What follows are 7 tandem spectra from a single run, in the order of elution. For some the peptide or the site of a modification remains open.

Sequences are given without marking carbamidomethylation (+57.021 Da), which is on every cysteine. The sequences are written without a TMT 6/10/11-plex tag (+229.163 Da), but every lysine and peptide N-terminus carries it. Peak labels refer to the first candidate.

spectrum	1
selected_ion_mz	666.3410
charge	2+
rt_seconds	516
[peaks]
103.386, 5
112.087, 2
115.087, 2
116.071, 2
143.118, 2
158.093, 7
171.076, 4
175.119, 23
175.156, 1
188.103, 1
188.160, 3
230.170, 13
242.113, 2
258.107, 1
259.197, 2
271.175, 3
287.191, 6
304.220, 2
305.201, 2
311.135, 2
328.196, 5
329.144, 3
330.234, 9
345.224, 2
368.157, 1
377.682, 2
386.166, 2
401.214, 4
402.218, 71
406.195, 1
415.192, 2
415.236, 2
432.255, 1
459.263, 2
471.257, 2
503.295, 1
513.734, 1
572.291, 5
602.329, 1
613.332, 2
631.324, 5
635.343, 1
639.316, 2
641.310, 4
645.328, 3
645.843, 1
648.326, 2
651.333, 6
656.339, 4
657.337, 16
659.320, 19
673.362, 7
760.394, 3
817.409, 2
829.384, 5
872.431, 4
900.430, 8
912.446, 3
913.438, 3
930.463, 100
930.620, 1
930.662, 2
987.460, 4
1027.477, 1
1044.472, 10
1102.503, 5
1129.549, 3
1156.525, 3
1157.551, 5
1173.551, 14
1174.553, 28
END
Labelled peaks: 175.119 -> y1, 345.224 -> y3, 432.255 -> y4, 503.295 -> y5, 673.362 -> y7, 760.394 -> y8, 817.409 -> y9, 930.463 -> y10, 287.191 -> b1, 402.218 -> b2, 572.291 -> b4, 659.320 -> b5, 829.384 -> b7, 900.430 -> b8, 987.460 -> b9, 1044.472 -> b10, 1157.551 -> b11, 158.093 -> y1-NH3, 271.175 -> y2-NH3, 328.196 -> y3-NH3, 656.339 -> y7-NH3, 912.446 -> y10-H2O, 913.438 -> y10-NH3, 1027.477 -> y11-H2O, 641.310 -> b5-H2O, 259.197 -> a1, 631.324 -> a5, 872.431 -> a8, 657.337 -> parent-H2O²⁺, 171.076 -> internal P(ox)G, 242.113 -> internal P(ox)GA, 258.107 -> internal P(ox)GS, 329.144 -> internal SP(ox)GA, 386.166 -> internal P(ox)GASG, 112.087 -> immonium R-NH3, 230.170 -> whole tag
Peptide matches: {"GDP(ox)GSP(ox)GASGLR": "75%", "none of these": "25%"}

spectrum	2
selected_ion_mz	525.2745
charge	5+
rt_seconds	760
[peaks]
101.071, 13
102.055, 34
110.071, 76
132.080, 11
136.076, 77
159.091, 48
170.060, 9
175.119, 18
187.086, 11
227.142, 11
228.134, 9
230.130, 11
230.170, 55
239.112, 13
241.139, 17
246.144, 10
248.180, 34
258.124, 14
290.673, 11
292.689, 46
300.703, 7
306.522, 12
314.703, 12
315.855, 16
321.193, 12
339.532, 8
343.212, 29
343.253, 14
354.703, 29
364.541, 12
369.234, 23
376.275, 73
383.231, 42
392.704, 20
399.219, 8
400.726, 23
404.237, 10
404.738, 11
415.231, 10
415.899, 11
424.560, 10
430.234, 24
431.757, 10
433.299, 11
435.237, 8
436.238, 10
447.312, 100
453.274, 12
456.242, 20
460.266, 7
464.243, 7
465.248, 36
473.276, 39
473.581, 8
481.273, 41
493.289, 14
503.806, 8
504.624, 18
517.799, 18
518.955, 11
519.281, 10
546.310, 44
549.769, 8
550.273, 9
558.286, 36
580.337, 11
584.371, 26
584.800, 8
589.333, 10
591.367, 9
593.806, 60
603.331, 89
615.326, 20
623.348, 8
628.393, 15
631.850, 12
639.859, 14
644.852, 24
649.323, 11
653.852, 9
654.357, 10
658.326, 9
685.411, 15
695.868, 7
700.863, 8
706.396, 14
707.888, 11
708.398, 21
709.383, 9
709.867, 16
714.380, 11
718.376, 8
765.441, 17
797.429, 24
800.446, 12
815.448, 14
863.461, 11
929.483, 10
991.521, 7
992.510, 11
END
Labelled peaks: 376.275 -> y1, 447.312 -> y2, 584.371 -> y3, 292.689 -> y3²⁺, 685.411 -> y4, 343.212 -> y4²⁺, 800.446 -> y5, 400.726 -> y5²⁺, 929.483 -> y6, 465.248 -> y6²⁺, 558.286 -> y7²⁺, 593.806 -> y8²⁺, 658.326 -> y9²⁺, 628.393 -> b3, 314.703 -> b3²⁺, 383.231 -> b4²⁺, 431.757 -> b5²⁺, 517.799 -> b7²⁺, 546.310 -> b8²⁺, 364.541 -> b8³⁺, 603.331 -> b9²⁺, 653.852 -> b10²⁺, 436.238 -> b10³⁺, 718.376 -> b11²⁺, 456.242 -> y6-H2O²⁺, 549.769 -> y7-NH3²⁺, 584.800 -> y8-H2O²⁺, 649.323 -> y9-H2O²⁺, 473.276 -> b6-H2O²⁺, 644.852 -> b10-H2O²⁺, 709.867 -> b11-NH3²⁺, 230.130 -> internal AW-CO, 239.112 -> internal TH, 258.124 -> internal AW, 102.055 -> immonium E, 110.071 -> immonium H, 159.091 -> immonium W, 230.170 -> whole tag, 550.273 -> y7-NH3²⁺+i, 654.357 -> b10²⁺+i
Peptide matches: {"RIEHPTAGNTEAWEDTHAK via the M+1 peak": "98%"}

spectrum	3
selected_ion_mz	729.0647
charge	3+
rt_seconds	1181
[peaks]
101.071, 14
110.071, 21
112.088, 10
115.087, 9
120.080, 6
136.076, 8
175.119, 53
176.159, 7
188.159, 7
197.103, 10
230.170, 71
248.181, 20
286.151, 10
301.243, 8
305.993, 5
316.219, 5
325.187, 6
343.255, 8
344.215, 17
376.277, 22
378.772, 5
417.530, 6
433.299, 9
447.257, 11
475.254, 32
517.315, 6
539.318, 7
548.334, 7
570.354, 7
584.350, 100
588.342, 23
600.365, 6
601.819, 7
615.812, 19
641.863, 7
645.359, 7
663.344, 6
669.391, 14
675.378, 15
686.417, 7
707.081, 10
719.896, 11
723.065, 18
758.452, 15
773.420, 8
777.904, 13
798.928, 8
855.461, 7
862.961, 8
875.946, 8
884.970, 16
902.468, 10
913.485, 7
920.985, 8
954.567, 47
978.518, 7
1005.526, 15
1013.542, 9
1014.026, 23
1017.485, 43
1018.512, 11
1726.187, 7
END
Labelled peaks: 175.119 -> y1, 517.315 -> y4, 758.452 -> y6, 954.567 -> y8, 584.350 -> y10²⁺, 641.863 -> y11²⁺, 798.928 -> y14²⁺, 855.461 -> y15²⁺, 920.985 -> y16²⁺, 344.215 -> b1, 475.254 -> b2, 588.342 -> b3, 645.359 -> b4, 773.420 -> b5, 902.468 -> b6, 1017.485 -> b7, 615.812 -> b9²⁺, 777.904 -> b12²⁺, 884.970 -> b14²⁺, 1005.526 -> b16²⁺, 286.151 -> y2-NH3, 875.946 -> b14-H2O²⁺, 316.219 -> a1, 447.257 -> a2, 723.065 -> parent-NH3³⁺, 325.187 -> internal PVQ, 539.318 -> internal PVQIT, 101.071 -> immonium Q, 112.088 -> immonium R-NH3, 230.170 -> whole tag
Peptide matches: {"NMIGQEDGRPVQITIQR via the M+1 peak": "99%"}

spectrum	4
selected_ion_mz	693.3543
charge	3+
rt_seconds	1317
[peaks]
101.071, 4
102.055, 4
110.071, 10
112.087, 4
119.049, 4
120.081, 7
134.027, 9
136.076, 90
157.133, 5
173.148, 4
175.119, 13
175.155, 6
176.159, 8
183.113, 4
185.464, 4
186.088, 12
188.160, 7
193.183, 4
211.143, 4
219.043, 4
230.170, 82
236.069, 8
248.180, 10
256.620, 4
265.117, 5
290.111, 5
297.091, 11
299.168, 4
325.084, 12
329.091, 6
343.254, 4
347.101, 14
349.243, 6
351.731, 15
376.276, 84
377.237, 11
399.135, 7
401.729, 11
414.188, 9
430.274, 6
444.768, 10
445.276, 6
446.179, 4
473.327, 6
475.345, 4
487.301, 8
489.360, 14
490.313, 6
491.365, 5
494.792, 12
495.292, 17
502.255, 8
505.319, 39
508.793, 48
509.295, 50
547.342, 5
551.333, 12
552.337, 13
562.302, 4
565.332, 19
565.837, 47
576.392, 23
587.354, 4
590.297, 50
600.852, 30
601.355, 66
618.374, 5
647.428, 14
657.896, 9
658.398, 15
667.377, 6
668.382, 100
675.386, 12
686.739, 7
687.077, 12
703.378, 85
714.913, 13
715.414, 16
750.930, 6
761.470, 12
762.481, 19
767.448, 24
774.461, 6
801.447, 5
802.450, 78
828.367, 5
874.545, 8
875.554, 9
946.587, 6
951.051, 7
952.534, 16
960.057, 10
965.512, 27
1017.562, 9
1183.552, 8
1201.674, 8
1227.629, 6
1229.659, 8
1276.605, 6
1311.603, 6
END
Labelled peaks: 376.276 -> y1, 505.319 -> y2, 668.382 -> y3, 767.448 -> y4, 1276.605 -> y8, 590.297 -> b4, 703.378 -> b5, 802.450 -> b6, 965.512 -> b7, 1311.603 -> b10, 562.302 -> a4, 675.386 -> a5, 347.101 -> internal CGQ(deam), 102.055 -> immonium E, 136.076 -> immonium Y, 230.170 -> whole tag
Peptide matches: {"SSGEIVYCGQ(deam)VYEK": "90%"}
Precursor mass error: -1.6 ppm

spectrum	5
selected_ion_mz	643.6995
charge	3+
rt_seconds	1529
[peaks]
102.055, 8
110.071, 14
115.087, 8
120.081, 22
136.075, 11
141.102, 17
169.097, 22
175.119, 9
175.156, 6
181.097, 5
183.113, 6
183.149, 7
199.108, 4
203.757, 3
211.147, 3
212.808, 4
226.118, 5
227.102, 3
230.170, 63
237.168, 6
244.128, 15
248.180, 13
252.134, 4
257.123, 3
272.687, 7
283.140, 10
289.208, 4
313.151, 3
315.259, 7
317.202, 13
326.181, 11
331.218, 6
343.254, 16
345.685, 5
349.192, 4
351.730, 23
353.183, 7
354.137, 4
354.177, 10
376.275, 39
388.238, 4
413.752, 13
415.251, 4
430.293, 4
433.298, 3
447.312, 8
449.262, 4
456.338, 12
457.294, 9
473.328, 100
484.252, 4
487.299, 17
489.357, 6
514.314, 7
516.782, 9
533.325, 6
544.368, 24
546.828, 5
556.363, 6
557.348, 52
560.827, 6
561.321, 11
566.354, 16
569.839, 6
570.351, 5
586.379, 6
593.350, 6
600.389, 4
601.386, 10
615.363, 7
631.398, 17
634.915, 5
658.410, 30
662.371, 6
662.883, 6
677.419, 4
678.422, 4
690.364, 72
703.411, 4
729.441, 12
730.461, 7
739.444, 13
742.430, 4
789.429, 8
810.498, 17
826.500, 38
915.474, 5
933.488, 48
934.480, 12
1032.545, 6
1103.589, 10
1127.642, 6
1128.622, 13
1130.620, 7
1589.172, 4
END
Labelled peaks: no ion series assigned
Peptide matches: unassigned

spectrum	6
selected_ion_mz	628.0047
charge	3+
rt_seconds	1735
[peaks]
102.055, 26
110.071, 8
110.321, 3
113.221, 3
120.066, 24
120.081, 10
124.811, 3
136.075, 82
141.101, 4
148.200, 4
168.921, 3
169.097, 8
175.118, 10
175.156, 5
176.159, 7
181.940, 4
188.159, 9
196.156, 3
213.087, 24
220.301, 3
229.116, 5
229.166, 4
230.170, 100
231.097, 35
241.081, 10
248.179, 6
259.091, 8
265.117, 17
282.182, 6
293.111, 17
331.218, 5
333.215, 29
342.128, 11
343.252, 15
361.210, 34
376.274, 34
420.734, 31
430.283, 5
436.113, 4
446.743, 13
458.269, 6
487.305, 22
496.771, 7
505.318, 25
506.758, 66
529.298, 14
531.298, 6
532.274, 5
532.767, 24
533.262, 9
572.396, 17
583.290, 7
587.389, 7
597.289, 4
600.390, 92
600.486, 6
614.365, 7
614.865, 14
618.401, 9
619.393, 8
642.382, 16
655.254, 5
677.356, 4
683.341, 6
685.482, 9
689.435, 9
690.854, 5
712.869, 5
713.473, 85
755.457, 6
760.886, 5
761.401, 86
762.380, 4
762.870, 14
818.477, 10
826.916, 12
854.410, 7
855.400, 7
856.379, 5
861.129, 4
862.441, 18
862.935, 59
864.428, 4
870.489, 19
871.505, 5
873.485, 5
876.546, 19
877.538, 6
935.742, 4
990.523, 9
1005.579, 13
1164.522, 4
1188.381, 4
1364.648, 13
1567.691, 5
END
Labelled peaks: 376.274 -> y1, 505.318 -> y2, 618.401 -> y3, 689.435 -> y4, 818.477 -> y5, 506.758 -> y7²⁺, 677.356 -> y10²⁺, 712.869 -> y11²⁺, 761.401 -> y12²⁺, 361.210 -> b1, 458.269 -> b2, 529.298 -> b3, 642.382 -> b4, 755.457 -> b5, 870.489 -> b6, 487.305 -> y2-H2O, 600.390 -> y3-H2O, 333.215 -> a1, 282.182 -> internal PAI, 102.055 -> immonium E, 230.170 -> whole tag
Peptide matches: {"MPAILDGDEAIEK with a sodium ion in place of a proton (+21.982 Da); the site is not settled": "90%"}

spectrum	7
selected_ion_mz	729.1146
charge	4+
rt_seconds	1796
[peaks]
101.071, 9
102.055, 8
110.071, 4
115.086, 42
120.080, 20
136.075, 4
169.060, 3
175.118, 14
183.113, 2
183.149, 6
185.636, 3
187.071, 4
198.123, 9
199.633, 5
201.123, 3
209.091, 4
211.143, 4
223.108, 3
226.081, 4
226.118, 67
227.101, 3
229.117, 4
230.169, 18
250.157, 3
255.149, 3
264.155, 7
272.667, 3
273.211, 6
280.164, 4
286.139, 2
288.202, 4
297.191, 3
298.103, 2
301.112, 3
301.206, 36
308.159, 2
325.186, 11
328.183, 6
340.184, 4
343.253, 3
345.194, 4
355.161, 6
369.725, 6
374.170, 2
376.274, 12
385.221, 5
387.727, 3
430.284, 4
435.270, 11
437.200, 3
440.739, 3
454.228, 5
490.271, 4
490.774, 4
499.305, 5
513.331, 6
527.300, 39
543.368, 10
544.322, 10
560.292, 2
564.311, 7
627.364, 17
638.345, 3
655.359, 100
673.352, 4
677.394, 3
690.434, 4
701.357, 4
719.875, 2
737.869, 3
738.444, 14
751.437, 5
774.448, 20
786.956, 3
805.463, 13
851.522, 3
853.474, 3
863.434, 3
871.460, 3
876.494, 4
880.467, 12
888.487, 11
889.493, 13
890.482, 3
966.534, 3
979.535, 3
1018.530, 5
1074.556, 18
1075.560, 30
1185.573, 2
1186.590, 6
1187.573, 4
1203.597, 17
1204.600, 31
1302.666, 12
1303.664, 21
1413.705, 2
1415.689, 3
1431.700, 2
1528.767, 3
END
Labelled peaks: 376.274 -> y1, 513.331 -> y2, 738.444 -> y4, 369.725 -> y4²⁺, 851.522 -> y5, 673.352 -> y9²⁺, 737.869 -> y10²⁺, 343.253 -> b1, 430.284 -> b2, 543.368 -> b3, 690.434 -> b4, 805.463 -> b5, 876.494 -> b6, 101.071 -> immonium Q, 102.055 -> immonium E, 110.071 -> immonium H, 120.080 -> immonium F, 136.075 -> immonium Y, 230.169 -> whole tag
Peptide matches: {"LSIFDANEDGFESYEDLPQHK via the M+1 peak": "90%"}

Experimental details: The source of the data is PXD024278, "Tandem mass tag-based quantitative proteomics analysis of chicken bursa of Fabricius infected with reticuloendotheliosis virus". Sample origin: Gallus gallus. The sample: strain: specific-pathogen-free chicken; material: bursa of Fabricius; fraction: 5. Protease: trypsin. Instrument: Q Exactive Plus (fragmentation by HCD).